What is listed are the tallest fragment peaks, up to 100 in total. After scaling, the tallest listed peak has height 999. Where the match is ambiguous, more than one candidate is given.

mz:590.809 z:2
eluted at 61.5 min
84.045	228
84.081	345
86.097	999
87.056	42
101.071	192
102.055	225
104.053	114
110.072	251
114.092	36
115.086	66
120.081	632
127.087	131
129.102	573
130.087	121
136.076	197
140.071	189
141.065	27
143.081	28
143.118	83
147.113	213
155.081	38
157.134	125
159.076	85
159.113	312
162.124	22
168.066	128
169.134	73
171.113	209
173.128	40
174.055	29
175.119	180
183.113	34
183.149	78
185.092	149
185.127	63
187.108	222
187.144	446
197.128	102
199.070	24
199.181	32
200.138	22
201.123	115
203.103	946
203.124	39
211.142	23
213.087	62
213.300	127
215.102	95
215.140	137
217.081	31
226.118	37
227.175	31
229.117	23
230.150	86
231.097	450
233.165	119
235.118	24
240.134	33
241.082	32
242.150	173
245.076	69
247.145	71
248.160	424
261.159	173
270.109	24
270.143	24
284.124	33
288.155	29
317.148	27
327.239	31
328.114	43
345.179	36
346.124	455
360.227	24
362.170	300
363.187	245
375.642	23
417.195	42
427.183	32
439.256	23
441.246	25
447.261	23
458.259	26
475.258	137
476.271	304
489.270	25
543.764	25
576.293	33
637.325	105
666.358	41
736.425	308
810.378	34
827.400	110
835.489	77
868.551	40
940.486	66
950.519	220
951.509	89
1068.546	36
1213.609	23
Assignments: 147.113 y1 +K; 248.160 y2 +T; 363.187 y3 +D; 476.271 y4 +I; 736.425 y6 +FI; 835.489 y7 +V; 950.519 y8 +D; 231.097 b2 +TE; 346.124 b3 +D; 129.102 y1-H2O; 130.087 y1-NH3; 230.150 y2-H2O; 345.179 y3-H2O; 458.259 y4-H2O; 213.087 b2-H2O; 328.114 b3-H2O; 427.183 b4-H2O; 203.103 a2; 187.108 DV-CO internal; 199.070 DT-H2O internal; 199.181 II-CO internal; 201.123 ID-CO internal; 215.102 DV internal; 217.081 DT internal; 227.175 II internal; 229.117 ID internal; 233.165 FI-CO internal; 245.076 ED internal; 247.145 VF internal; 261.159 FI internal; 360.227 VFI internal; 362.170 DVF internal; 475.258 DVFI internal; 489.270 FIID internal; 84.045 imm. E-H2O; 84.081 imm. K-NH3; 86.097 imm. L/I; 102.055 imm. E; 120.081 imm. F
Proposed sequence: TEDVFIIDTK
Confidence: 0.99
Also possible: nothing close
PTMs: none
Chemical formula: C53H85N11O19
Share of listed intensity explained: 63%
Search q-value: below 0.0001
From protein: Actin-modulator (DPMN_004108, A0A9D4RVD9)
Location: 353-362
Taxon: Dreissena polymorpha
Observed mass: 1179.603 Da

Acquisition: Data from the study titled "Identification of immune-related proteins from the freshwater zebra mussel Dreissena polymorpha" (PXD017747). In terms of species, the sample is from Dreissena polymorpha. Protein cleavage by trypsin. Measured on Q Exactive HF.